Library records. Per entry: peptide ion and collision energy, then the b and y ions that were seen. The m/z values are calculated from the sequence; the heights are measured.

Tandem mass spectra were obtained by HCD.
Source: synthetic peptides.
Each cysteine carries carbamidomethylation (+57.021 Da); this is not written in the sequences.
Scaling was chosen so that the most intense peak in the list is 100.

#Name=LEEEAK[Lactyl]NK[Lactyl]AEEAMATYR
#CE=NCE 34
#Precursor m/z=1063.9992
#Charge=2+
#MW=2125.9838
# peak_mz	height	Annotation
175.119	47	y1
243.134	41	b2
338.182	14	y2
372.177	17	b3
439.230	28	y3
501.219	6	b4
510.267	40	y4
572.256	10	b5
621.295	31	y10^2
641.308	34	y5
712.345	38	y6
841.387	40	y7
970.430	52	y8
1041.467	100	y9
1086.531	5	b8
1241.583	56	y10
1355.626	90	y11
1555.742	42	y12
1626.779	41	y13
1755.822	6	y14

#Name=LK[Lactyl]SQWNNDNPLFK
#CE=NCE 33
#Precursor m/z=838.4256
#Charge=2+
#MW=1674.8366
# peak_mz	height	Annotation
147.113	20	y1
294.181	53	y2
314.207	96	b2
401.239	31	b3
407.265	5	y3
504.318	100	y4
529.298	4	b4
618.361	37	y5
638.309	6	y10^2
715.377	3	b5
733.388	16	y6
847.431	26	y7
961.474	51	y8
1058.490	3	b8
1147.553	62	y9
1172.533	4	b9
1275.612	18	y10
1362.644	87	y11

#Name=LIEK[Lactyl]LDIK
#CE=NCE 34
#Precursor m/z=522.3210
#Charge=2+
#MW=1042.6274
# peak_mz	height	Annotation
147.113	14	y1
227.175	18	b2
260.197	34	y2
356.218	2	b3
375.224	16	y3
465.779	1	y7^2
488.308	18	y4
556.334	3	b4
688.424	25	y5
784.445	2	b6
817.467	100	y6
930.551	24	y7

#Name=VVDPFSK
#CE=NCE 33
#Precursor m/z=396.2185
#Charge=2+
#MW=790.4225
# peak_mz	height	Annotation
147.113	7	y1
199.144	12	b2
234.145	48	y2
239.637	2	y4^2
314.171	2	b3
381.213	21	y3
478.266	100	y4
593.293	19	y5
692.361	13	y6

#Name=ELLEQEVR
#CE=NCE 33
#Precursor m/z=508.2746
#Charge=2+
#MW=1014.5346
# peak_mz	height	Annotation
175.119	43	y1
243.134	40	b2
274.187	34	y2
356.218	2	b3
387.211	3	y6^2
403.230	24	y3
531.289	68	y4
660.331	100	y5
773.415	83	y6
886.499	3	y7

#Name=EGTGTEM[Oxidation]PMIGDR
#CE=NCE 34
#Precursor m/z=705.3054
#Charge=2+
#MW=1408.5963
# peak_mz	height	Annotation
175.119	68	y1
187.071	13	b2
288.119	6	b3
290.146	9	y2
347.167	59	y3
460.251	18	y4
591.292	46	y5
688.345	100	y6
835.380	8	y7

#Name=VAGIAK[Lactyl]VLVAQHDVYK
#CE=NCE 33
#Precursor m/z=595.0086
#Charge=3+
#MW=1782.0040
# peak_mz	height	Annotation
147.113	18	y1
171.113	69	b2
228.134	39	b3
306.689	2	b6^2
310.176	16	y2
331.169	2	y5^2
341.218	9	b4
409.245	8	y3
412.255	4	b5
430.717	5	y7^2
480.251	5	y8^2
524.271	15	y4
536.793	5	y9^2
586.327	13	y10^2
612.372	14	b6
661.330	30	y5
686.385	11	y11^2
711.440	9	b7
721.904	25	y12^2
789.389	15	y6
806.956	12	y14^2
824.524	4	b8
842.475	12	y15^2
860.426	81	y7
959.495	69	y8
1072.579	100	y9
1171.647	71	y10
1371.763	12	y11
1442.800	7	y12

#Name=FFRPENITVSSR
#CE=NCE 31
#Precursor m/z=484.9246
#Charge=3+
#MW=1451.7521
# peak_mz	height	Annotation
175.095	1	y3^2
175.119	44	y1
224.629	2	y4^2
262.151	4	y2
275.153	11	y5^2
331.695	3	y6^2
339.174	4	b5^2
349.183	58	y3
396.195	17	b6^2
448.251	79	y4
451.245	13	b3
452.737	10	b7^2
453.238	2	y8^2
501.764	4	y9^2
503.261	2	b8^2
549.299	100	y5
579.815	9	y10^2
653.349	17	y11^2
662.383	11	y6
677.341	16	b5
776.426	2	y7
791.383	67	b6
904.468	10	b7
905.469	9	y8

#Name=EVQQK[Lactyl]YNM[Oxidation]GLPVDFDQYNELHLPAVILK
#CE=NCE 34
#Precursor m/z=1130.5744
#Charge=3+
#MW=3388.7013
# peak_mz	height	Annotation
147.113	33	y1
187.144	11	y3^2
229.118	15	b2
260.197	29	y2
357.177	20	b3
373.281	20	y3
472.349	11	y4
485.235	13	b4
502.337	11	y9^2
543.386	7	y5
640.439	100	y6
685.352	23	b5
753.523	21	y7
890.582	31	y8
1003.666	9	y9
1056.062	32	y18^2
1112.604	7	y19^2
1246.752	15	y11
1409.815	8	y12
1537.874	16	y13
1799.969	9	y15

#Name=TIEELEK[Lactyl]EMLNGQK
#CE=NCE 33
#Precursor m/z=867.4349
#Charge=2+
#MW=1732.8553
# peak_mz	height	Annotation
147.113	39	y1
215.139	100	b2
275.171	10	y2
332.193	23	y3
344.182	33	b3
446.236	81	y4
473.224	44	b4
559.320	45	y5
690.360	56	y6
819.403	80	y7
915.467	20	b7
1019.519	59	y8
1044.510	23	b8
1148.562	70	y9
1261.646	45	y10
1390.688	25	y11
1519.731	37	y12

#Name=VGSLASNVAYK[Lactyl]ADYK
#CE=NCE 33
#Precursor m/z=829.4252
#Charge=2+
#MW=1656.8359
# peak_mz	height	Annotation
147.113	31	y1
157.097	2	b2
244.129	100	b3
310.176	4	y2
357.213	3	b4
428.250	26	b5
496.240	8	y4
515.282	21	b6
696.356	38	y5
859.420	59	y6
1414.721	58	y12

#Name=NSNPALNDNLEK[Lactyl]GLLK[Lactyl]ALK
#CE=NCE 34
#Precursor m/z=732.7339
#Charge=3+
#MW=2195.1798
# peak_mz	height	Annotation
147.113	27	y1
202.082	44	b2
260.197	17	y2
316.125	14	b3
331.234	27	y3
413.178	3	b4
484.215	12	b5
507.832	8	y8^2
531.350	33	y4
597.299	11	b6
644.434	31	y5
711.342	5	b7
757.518	12	y6
814.540	100	y7
826.369	4	b8
940.412	6	b9
941.038	4	y16^2
1014.656	50	y8
1053.496	6	b10
1143.698	33	y9
1182.539	3	b11
1256.782	8	y10
1370.825	5	y11
1599.895	2	y13

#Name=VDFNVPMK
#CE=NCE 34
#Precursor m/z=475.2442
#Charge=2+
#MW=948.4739
# peak_mz	height	Annotation
147.113	13	y1
215.103	14	b2
278.153	11	y2
362.171	1	b3
368.197	1	y6^2
375.206	100	y3
474.274	11	y4
476.214	5	b4
575.282	1	b5
588.317	7	y5
735.386	22	y6
850.413	25	y7

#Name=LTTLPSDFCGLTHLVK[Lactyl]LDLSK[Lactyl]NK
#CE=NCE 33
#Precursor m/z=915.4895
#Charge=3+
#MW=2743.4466
# peak_mz	height	Annotation
147.113	96	y1
215.139	88	b2
261.156	66	y2
316.187	32	b3
461.272	44	y3
548.304	49	y4
661.388	61	y5
776.415	44	y6
889.499	50	y7
1089.615	100	y8
1188.683	51	y9